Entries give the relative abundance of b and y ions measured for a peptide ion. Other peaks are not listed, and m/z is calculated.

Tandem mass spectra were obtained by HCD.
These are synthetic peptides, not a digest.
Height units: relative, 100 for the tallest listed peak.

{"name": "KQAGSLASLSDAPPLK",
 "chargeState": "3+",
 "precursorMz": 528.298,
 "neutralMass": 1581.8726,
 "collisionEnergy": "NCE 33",
 "Mz": [147.113, 227.655, 257.161, 260.197, 293.171, 328.198, 328.690, 357.250, 364.203, 372.206, 385.219, 420.745, 454.302, 472.251, 525.340, 585.336, 640.366, 656.373, 727.398, 743.405, 840.483, 856.489, 927.515, 998.552, 1058.548],
 "rel": [12, 2, 3, 3, 1, 4, 5, 16, 3, 6, 1, 2, 100, 20, 61, 35, 32, 29, 90, 39, 9, 6, 12, 2, 2],
 "assignment": ["y(1)", "y(4)^2", "b(2)", "y(2)", "b(6)^2", "b(3)", "b(7)^2", "y(3)", "y(7)^2", "b(8)^2", "b(4)", "y(8)^2", "y(4)", "b(5)", "y(5)", "b(6)", "y(6)", "b(7)", "y(7)", "b(8)", "y(8)", "b(9)", "y(9)", "y(10)", "b(11)"]}

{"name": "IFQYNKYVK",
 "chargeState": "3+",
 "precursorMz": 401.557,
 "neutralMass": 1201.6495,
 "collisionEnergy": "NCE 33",
 "Mz": [147.113, 246.181, 261.160, 326.195, 407.727, 409.245, 471.756, 528.779, 537.340, 545.290, 651.382, 814.446, 942.504],
 "rel": [100, 37, 10, 3, 7, 53, 16, 5, 20, 34, 28, 92, 11],
 "assignment": ["y(1)", "y(2)", "b(2)", "y(5)^2", "y(6)^2", "y(3)", "y(7)^2", "b(8)^2", "y(4)", "y(8)^2", "y(5)", "y(6)", "y(7)"]}

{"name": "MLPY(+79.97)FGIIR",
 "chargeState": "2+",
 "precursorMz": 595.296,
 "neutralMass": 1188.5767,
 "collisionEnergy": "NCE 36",
 "Mz": [175.119, 245.132, 288.203, 401.287, 458.309, 473.233, 605.377, 848.407, 945.459, 1058.543],
 "rel": [13, 3, 5, 2, 9, 100, 28, 23, 53, 1],
 "assignment": ["y(1)", "b(2)", "y(2)", "y(3)", "y(4)", "y(7)^2", "y(5)", "y(6)", "y(7)", "y(8)"]}

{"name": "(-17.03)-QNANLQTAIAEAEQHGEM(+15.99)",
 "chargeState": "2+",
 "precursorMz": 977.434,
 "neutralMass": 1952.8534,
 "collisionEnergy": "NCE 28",
 "Mz": [166.053, 297.119, 411.162, 489.176, 524.246, 652.305, 746.277, 753.353, 817.315, 946.357, 1017.394, 1130.478, 1201.515, 1302.563, 1430.622],
 "rel": [7, 12, 67, 16, 100, 15, 11, 27, 27, 26, 75, 38, 32, 42, 18],
 "assignment": ["y(1)", "b(3)", "b(4)", "y(4)", "b(5)", "b(6)", "y(6)", "b(7)", "y(7)", "y(8)", "y(9)", "y(10)", "y(11)", "y(12)", "y(13)"]}

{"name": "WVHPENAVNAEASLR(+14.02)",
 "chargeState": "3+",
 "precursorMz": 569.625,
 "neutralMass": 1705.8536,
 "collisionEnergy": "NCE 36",
 "Mz": [189.135, 302.219, 382.180, 389.251, 417.698, 423.214, 460.288, 467.233, 589.330, 649.309, 660.367, 763.352, 774.410, 834.389, 873.479, 933.458, 1047.501, 1118.538],
 "rel": [33, 7, 10, 28, 14, 54, 92, 1, 60, 9, 46, 33, 100, 97, 3, 17, 7, 1],
 "assignment": ["y(1)", "y(2)", "b(6)^2", "y(3)", "b(7)^2", "b(3)", "y(4)", "b(8)^2", "y(5)", "b(5)", "y(6)", "b(6)", "y(7)", "b(7)", "y(8)", "b(8)", "b(9)", "b(10)"]}

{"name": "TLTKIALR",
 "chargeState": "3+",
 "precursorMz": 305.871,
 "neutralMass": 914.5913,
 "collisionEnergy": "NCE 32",
 "Mz": [175.119, 215.139, 288.203, 300.713, 351.237, 359.240, 472.324, 600.419, 701.467],
 "rel": [51, 6, 13, 4, 3, 58, 100, 22, 12],
 "assignment": ["y(1)", "b(2)", "y(2)", "y(5)^2", "y(6)^2", "y(3)", "y(4)", "y(5)", "y(6)"]}

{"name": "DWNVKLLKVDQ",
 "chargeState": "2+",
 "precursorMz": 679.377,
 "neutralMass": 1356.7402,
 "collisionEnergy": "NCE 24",
 "Mz": [147.076, 262.103, 416.156, 528.824, 606.343, 621.864, 843.530],
 "rel": [33, 67, 33, 33, 100, 100, 33],
 "assignment": ["y(1)", "y(2)", "b(3)", "y(9)^2", "b(10)^2", "y(10)^2", "y(7)"]}

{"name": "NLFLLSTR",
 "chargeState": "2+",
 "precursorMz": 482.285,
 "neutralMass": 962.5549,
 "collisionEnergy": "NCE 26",
 "Mz": [175.119, 228.134, 276.167, 363.199, 368.721, 375.203, 476.283, 488.287, 589.367, 736.435, 849.519],
 "rel": [2, 26, 2, 14, 1, 23, 31, 3, 48, 100, 1],
 "assignment": ["y(1)", "b(2)", "y(2)", "y(3)", "y(6)^2", "b(3)", "y(4)", "b(4)", "y(5)", "y(6)", "y(7)"]}

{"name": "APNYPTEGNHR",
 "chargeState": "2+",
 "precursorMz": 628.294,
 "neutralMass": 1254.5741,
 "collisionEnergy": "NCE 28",
 "Mz": [169.097, 175.119, 283.140, 312.178, 405.696, 446.203, 483.242, 487.228, 544.249, 592.776, 612.285, 713.333, 810.385, 973.449, 1087.492],
 "rel": [7, 7, 13, 1, 11, 24, 8, 12, 7, 27, 2, 7, 100, 11, 13],
 "assignment": ["b(2)", "y(1)", "b(3)", "y(2)", "y(7)^2", "b(4)", "y(4)", "y(8)^2", "y(9)^2", "y(10)^2", "y(5)", "y(6)", "y(7)", "y(8)", "y(9)"]}

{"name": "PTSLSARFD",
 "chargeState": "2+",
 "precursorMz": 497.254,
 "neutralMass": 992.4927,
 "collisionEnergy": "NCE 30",
 "Mz": [134.045, 199.108, 286.140, 437.214, 508.251, 595.283, 708.367, 795.400, 896.447],
 "rel": [23, 31, 6, 4, 6, 35, 16, 100, 58],
 "assignment": ["y(1)", "b(2)", "b(3)", "y(3)", "y(4)", "y(5)", "y(6)", "y(7)", "y(8)"]}

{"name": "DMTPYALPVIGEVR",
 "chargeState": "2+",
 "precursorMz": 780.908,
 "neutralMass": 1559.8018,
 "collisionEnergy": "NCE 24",
 "Mz": [247.075, 274.187, 348.122, 460.251, 573.336, 607.351, 608.238, 657.874, 672.404, 679.276, 769.457, 792.360, 882.541, 953.578, 1116.641, 1213.694, 1314.742],
 "rel": [16, 2, 13, 6, 2, 100, 1, 24, 1, 6, 76, 10, 20, 15, 6, 36, 1],
 "assignment": ["b(2)", "y(2)", "b(3)", "y(4)", "y(5)", "y(11)^2", "b(5)", "y(12)^2", "y(6)", "b(6)", "y(7)", "b(7)", "y(8)", "y(9)", "y(10)", "y(11)", "y(12)"]}

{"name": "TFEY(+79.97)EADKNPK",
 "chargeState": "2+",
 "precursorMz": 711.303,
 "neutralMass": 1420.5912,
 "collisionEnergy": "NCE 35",
 "Mz": [147.113, 244.166, 249.123, 358.208, 378.166, 486.303, 522.724, 587.245, 601.330, 621.196, 660.779, 672.367, 750.238, 801.410, 821.275, 936.302, 1044.440, 1064.397, 1173.482, 1178.440, 1320.551],
 "rel": [17, 100, 88, 41, 25, 60, 18, 29, 28, 16, 35, 41, 5, 33, 2, 5, 42, 2, 38, 8, 3],
 "assignment": ["y(1)", "y(2)", "b(2)", "y(3)", "b(3)", "y(4)", "y(8)^2", "y(9)^2", "y(5)", "b(4)", "y(10)^2", "y(6)", "b(5)", "y(7)", "b(6)", "b(7)", "y(8)", "b(8)", "y(9)", "b(9)", "y(10)"]}

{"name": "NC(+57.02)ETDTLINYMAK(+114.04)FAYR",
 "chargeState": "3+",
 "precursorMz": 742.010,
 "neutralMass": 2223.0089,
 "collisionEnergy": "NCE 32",
 "Mz": [175.119, 275.081, 338.182, 404.123, 409.219, 435.235, 500.755, 556.288, 639.308, 721.246, 798.426, 834.330, 869.463, 1000.503, 1163.567, 1277.609, 1390.694],
 "rel": [22, 41, 19, 13, 22, 8, 13, 60, 9, 14, 51, 19, 100, 89, 46, 92, 24],
 "assignment": ["y(1)", "b(2)", "y(2)", "b(3)", "y(3)", "y(6)^2", "y(7)^2", "y(4)", "y(9)^2", "b(6)", "y(5)", "b(7)", "y(6)", "y(7)", "y(8)", "y(9)", "y(10)"]}